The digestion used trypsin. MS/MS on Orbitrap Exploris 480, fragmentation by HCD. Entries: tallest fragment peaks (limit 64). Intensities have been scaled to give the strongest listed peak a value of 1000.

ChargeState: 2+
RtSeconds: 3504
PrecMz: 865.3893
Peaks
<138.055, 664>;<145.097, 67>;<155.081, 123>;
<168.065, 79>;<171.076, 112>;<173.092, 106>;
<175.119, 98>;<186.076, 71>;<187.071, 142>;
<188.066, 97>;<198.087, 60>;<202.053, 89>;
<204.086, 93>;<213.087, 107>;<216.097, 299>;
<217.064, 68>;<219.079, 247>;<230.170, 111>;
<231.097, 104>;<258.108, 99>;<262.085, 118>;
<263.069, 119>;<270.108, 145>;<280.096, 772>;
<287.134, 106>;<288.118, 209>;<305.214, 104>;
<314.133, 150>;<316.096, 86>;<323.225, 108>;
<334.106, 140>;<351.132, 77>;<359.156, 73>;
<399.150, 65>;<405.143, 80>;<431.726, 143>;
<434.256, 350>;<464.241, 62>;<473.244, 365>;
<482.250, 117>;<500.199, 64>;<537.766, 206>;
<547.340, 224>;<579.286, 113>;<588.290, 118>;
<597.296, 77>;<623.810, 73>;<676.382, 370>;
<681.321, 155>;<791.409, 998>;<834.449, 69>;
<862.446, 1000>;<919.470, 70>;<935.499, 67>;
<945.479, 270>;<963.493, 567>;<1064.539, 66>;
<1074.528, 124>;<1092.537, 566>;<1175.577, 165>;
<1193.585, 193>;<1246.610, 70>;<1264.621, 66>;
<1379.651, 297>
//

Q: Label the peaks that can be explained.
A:
y2 +M(ox)N	280.096
y3 +A	351.132
b1 +(tmtpro)-E	434.256
b2 +L	547.340
b3 +E	676.382
b4 +D	791.409
b5 +A	862.446
b6 +T	963.493
b7 +E	1092.537
b8 +T	1193.585
b9 +A	1264.621
b10 +D	1379.651
y2-CH4SO	216.097
y2-H2O	262.085
y2-NH3	263.069
y3-CH4SO	287.134
y3-NH3	334.106
b6-H2O	945.479
b7-H2O	1074.528
b8-H2O	1175.577
b9-H2O	1246.610
a5	834.449
a6	935.499
a7	1064.539
int AT-CO	145.097
int AT-H2O	155.081
int AT	173.092
int DA	187.071
int TE-H2O	213.087
int AM(ox)	219.079
int TE	231.097
int ADA	258.108
int DAT-H2O	270.108
int DAT	288.118
int TADA	359.156
int ADAM(ox)	405.143
tag ion	305.214

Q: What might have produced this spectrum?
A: (tmtpro)-ELEDATETADAM(ox)N
Match confidence: 0.99

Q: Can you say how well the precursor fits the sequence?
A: Theoretical m/z = 865.3915, thus error = -2.6 ppm.

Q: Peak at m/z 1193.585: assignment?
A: The ion at m/z 1193.585 is b8, corresponding to the first 8 residues (ELEDATET), charge 1+.

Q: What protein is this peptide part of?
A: Myosin-9 (MYH9, P35579), residues 1899 to 1911.